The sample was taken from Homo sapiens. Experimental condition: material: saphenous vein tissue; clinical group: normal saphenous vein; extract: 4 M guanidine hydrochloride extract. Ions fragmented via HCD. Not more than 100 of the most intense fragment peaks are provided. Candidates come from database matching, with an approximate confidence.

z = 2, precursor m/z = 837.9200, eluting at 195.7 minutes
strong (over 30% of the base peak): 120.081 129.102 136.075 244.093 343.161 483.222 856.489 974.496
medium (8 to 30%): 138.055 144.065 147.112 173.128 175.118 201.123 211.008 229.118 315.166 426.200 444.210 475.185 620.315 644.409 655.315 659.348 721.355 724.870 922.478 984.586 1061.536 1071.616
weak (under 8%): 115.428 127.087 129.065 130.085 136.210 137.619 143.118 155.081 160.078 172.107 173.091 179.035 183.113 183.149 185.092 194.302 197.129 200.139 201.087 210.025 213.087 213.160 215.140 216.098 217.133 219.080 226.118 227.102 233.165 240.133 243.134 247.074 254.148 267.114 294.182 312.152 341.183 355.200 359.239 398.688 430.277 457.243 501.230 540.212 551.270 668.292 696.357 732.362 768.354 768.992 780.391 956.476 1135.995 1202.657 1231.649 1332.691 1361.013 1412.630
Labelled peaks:
- 147.112: y1
- 294.182: y2
- 457.243: y3
- 620.315: y4
- 721.355: y5
- 974.496: y8
- 1061.536: y9
- 1231.649: y11
- 1332.691: y12
- 244.093: b2
- 343.161: b3
- 444.210: b4
- 501.230: b5
- 129.102: y1-18
- 130.085: y1-17
- 956.476: y8-18
- 426.200: b4-18
- 483.222: b5-18
- 780.391: b8-18
- 216.098: a2
- 315.166: a3
- 254.148: PGV internal
- 341.183: SPGV internal
- 355.200: GLSP internal
- 120.081: Imm-F
- 136.075: Imm-Y
Match: (+43.01)-AEVTGLSPGVTYYFK - 99%
Mods: carbamylation on the N-terminus
Formula: C78H115N17O24
Error: -2.8 ppm
Share of listed intensity explained: 46%
Source protein: Fibronectin (FN1, P02751)
Protein's organism: Homo sapiens
Neutral mass: 1673.825 Da
Order not shown by the fragments: A1-E2, P8-V10